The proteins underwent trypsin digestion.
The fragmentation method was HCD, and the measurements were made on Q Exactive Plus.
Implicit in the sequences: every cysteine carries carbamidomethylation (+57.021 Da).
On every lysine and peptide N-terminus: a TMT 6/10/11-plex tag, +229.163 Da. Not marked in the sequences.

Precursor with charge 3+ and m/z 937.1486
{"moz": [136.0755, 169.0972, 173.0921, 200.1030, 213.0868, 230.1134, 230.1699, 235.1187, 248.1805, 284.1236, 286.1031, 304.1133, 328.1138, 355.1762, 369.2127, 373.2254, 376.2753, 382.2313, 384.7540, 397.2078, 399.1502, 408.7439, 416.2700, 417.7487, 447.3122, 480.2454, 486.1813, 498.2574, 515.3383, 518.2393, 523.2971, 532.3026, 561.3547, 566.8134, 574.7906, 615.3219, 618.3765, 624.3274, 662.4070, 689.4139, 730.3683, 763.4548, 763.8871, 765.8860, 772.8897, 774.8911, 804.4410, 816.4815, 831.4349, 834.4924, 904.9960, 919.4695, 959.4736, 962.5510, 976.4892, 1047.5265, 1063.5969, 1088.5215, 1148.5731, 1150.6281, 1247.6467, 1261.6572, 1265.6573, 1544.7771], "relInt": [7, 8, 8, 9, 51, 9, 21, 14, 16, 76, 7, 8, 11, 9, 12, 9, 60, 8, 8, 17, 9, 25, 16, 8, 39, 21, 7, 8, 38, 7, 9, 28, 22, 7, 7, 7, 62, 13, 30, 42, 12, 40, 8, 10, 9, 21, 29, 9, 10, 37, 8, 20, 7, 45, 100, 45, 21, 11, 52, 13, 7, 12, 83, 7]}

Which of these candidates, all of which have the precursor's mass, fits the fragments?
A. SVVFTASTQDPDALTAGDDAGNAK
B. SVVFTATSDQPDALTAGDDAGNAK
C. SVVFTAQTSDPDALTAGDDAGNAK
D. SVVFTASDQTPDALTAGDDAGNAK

C fits best. Matches (b and y ions) = 21 for A, 20 for B, 23 for C and 20 for D.

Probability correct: 99%
Identified fragments: 376.2753 (y1 +K), 447.3122 (y2 +A), 561.3547 (y3 +N), 618.3765 (y4 +G), 689.4139 (y5 +A), 804.4410 (y6 +D), 919.4695 (y7 +D), 976.4892 (y8 +G), 1047.5265 (y9 +A), 1148.5731 (y10 +T), 574.7906 (y10²⁺), 1261.6572 (y11 +L), 1544.7771 (y14 +PDA), 772.8897 (y14²⁺), 416.2700 (b2 +SV), 515.3383 (b3 +V), 662.4070 (b4 +F), 763.4548 (b5 +T), 834.4924 (b6 +A), 962.5510 (b7 +Q), 1063.5969 (b8 +T), 1150.6281 (b9 +S), 1265.6573 (b10 +D), 763.8871 (y14-H2O²⁺), 816.4815 (b6-H2O), 1247.6467 (b10-H2O), 173.0921 (int(TA)), 200.1030 (int(AQ)), 213.0868 (int(DP)), 230.1134 (int(QT)), 284.1236 (int(PDA)), 286.1031 (int(TSD-H2O)), 304.1133 (int(TSD)), 328.1138 (int(DPD)), 397.2078 (int(PDAL)), 399.1502 (int(DPDA)), 498.2574 (int(PDALT)), 230.1699 (intact tag)